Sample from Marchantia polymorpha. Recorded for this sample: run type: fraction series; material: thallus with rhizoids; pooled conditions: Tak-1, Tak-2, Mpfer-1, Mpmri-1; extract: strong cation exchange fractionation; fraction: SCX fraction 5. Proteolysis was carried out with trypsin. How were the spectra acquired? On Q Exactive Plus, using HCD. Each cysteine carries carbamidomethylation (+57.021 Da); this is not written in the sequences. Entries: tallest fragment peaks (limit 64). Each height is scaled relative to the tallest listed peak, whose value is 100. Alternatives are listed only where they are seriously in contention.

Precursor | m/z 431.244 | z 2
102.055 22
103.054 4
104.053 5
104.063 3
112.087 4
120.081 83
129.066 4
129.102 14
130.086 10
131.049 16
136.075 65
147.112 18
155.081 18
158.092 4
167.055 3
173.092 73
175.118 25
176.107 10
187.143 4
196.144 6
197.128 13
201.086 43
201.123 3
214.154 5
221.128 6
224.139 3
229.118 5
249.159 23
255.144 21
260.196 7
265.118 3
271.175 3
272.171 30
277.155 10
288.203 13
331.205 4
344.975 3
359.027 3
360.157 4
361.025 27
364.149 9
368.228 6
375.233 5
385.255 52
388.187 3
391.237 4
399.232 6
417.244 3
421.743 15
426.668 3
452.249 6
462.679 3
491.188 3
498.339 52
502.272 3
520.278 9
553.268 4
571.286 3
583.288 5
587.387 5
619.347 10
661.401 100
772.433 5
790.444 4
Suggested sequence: AEYILPR (likely, 80%); else AEYLIPR (unlikely, 20%)
Precursor neutral mass: 860.473 Da
Interpreted peaks under the best match: 102.06 = imm E | 112.09 = imm R-NH3 | 136.08 = imm Y | 158.09 = y1-NH3 | 173.09 = a2 | 175.12 = y1 | 201.09 = b2 | 249.16 = int(YI-CO) | 255.14 = y2-NH3 | 272.17 = y2 | 277.16 = int(YI) | 331.21 = y5++ | 364.15 = b3 | 368.23 = y3-NH3 | 385.26 = y3 | 498.34 = y4 | 661.40 = y5 | 772.43 = y6-H2O | 790.44 = y6